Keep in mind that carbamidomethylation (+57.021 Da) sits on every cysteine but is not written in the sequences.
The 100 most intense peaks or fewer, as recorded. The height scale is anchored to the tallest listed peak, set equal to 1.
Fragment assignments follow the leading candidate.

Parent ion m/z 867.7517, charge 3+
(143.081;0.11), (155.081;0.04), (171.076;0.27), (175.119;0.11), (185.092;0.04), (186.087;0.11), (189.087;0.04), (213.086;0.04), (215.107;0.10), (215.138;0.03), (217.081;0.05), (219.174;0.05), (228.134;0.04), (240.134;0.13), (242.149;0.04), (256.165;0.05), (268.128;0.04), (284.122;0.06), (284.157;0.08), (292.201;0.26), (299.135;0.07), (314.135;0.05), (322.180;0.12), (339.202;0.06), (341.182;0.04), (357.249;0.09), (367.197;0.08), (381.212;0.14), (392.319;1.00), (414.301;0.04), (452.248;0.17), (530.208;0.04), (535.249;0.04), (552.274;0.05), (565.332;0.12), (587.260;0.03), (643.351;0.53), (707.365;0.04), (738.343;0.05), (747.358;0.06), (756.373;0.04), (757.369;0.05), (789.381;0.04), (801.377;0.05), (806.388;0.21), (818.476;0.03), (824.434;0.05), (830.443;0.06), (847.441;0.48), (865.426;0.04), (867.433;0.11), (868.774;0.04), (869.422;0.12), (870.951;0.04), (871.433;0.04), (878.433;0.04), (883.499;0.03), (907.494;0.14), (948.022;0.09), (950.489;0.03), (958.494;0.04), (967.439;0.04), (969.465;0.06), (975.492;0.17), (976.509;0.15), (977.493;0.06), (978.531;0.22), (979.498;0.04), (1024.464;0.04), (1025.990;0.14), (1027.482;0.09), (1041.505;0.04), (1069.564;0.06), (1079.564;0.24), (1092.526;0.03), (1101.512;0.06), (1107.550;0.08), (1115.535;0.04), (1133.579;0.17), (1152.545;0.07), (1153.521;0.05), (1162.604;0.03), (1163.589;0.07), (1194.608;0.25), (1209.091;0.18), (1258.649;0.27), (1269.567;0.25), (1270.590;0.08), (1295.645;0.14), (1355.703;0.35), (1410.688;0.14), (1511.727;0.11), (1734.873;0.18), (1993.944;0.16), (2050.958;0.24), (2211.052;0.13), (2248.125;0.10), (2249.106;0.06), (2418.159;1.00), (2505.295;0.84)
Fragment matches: -
Sequences that fit: unidentified
Measured neutral mass: 2600.233 Da

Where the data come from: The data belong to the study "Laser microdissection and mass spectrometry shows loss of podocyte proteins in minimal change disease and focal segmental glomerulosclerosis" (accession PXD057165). Species sampled: Homo sapiens. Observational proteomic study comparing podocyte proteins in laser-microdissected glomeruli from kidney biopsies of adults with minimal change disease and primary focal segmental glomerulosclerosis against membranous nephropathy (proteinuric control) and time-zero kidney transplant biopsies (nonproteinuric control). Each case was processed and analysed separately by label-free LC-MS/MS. Recorded for this sample: material: kidney glomeruli (laser-microdissected, FFPE biopsy); clinical group: primary focal segmental glomerulosclerosis. The digesting enzyme was trypsin. Analysis was carried out on Q Exactive.